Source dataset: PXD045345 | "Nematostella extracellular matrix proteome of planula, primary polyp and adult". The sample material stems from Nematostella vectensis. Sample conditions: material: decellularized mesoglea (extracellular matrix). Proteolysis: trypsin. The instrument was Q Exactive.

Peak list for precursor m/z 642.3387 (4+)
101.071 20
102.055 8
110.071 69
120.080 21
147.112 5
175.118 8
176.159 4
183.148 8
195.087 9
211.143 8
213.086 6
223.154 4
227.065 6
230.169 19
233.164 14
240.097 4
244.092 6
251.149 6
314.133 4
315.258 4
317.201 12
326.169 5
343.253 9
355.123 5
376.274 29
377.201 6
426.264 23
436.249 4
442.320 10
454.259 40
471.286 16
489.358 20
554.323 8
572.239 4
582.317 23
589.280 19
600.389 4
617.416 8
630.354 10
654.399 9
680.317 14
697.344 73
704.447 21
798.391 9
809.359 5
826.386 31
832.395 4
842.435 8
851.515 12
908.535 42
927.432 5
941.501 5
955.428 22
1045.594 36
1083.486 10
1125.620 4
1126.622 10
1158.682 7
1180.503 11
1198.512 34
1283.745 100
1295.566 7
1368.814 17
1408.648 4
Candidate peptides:
#1 [TMT6plex]-SHQDEEQDPLLHGFSQLK[TMT6plex] | almost certain
Modified residues: a TMT 6/10/11-plex tag on the N-terminus and a TMT 6/10/11-plex tag on K18 | Elemental formula: C107[13C]8H178N28[15N]2O36 | Precursor mass error: +1.1 ppm | Intensity explained: 73% | Backbone bonds with an ion: 17 of 17 | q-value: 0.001 | Taxon: Nematostella vectensis | Neutral mass: 2565.326 Da | Cleavage: one end was not made by the enzyme
Annotated peaks:
ion	m/z
b4	697.344
immonium H	110.071
y6	908.535
b2	454.259
y7	1045.594
b8	1198.512
b5	826.386
y1	376.274
b3	582.317
y5++	426.264
b6	955.428
immonium F	120.080
y4	704.447
immonium Q	101.071
y2	489.358
tag ion	230.169
y10	1368.814
b4-NH3	680.317
b1	317.201
y5	851.515
b8-H2O	1180.503
b7	1083.486
int HG	195.087
a5	798.391
int PL	211.143
int PL-CO	183.148
y3	617.416
a3	554.323
immonium E	102.055
b9	1295.566
y8	1158.682
int QD	244.092
int DP	213.086
int LH	251.149
a6	927.432
int DPL	326.169
b5-NH3	809.359
y3-NH3	600.389
int LH-CO	223.154
b2-H2O	436.249
b10	1408.648